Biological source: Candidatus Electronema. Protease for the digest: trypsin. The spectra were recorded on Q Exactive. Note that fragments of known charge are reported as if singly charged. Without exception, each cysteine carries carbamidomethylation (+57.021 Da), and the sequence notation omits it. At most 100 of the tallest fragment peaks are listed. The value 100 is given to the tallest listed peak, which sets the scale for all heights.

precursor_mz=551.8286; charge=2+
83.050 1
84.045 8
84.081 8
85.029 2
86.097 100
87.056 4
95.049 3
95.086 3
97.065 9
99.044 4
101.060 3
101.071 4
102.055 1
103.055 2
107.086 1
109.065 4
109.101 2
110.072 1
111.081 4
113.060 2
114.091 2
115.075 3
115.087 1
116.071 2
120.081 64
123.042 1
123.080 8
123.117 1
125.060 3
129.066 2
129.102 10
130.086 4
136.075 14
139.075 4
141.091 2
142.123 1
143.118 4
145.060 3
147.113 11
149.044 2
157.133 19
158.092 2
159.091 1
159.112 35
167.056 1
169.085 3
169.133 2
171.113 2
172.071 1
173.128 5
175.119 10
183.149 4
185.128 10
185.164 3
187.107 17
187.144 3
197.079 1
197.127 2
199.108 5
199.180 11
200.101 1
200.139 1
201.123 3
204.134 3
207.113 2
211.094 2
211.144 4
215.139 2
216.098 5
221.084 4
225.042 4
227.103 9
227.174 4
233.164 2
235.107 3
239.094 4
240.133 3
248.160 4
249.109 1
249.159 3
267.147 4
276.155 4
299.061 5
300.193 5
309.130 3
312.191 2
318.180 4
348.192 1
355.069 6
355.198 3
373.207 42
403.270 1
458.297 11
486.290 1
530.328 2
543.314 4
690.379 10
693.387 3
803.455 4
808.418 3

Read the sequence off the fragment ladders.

The neutral mass is 1101.643 Da for the 2+ precursor at m/z 551.8286.

y series, C-terminal residue first, counted from water plus a proton (19.018):
y1 147.113: +128.095 = K
y2 276.155: +129.042 = E
y3 373.207: +97.052 = P
y4 486.290: +113.083 = L/I
y5 543.314: +57.024 = G
y6 690.379: +147.065 = F
y7 803.455: +113.076 = L/I
The last y ion falls 299.19 short of MH+, which corresponds to an unread stretch

b series, read from the N-terminus, beginning at a proton (1.007):
b2 187.107: +186.100 = possibly S + V (order not shown)
b3 300.193: +113.086 = L/I

Result: (186.100 Da)LLFGLPEK, incomplete where a mass is shown. Each L may be isoleucine.

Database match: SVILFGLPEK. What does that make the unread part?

SV accounts for the 186.100 gap (calc. 186.100).
The whole peptide comes to 1101.643 Da, against 1101.643 measured.

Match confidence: firm
Peak identities:
84.045 imm. E-H2O
84.081 imm. K-NH3
86.097 imm. L/I
102.055 imm. E
120.081 imm. F
129.102 y1-H2O
130.086 y1-NH3
143.118 int(GL-CO)
147.113 y1
159.112 a2
171.113 int(GL)
183.149 int(LP-CO)
187.107 b2
199.108 int(PE-CO)
199.180 int(IL-CO)
211.144 int(LP)
227.103 int(PE)
227.174 int(IL)
276.155 y2
300.193 b3
318.180 int(LFG)
355.198 y3-H2O
373.207 y3
486.290 y4
543.314 y5
690.379 y6
803.455 y7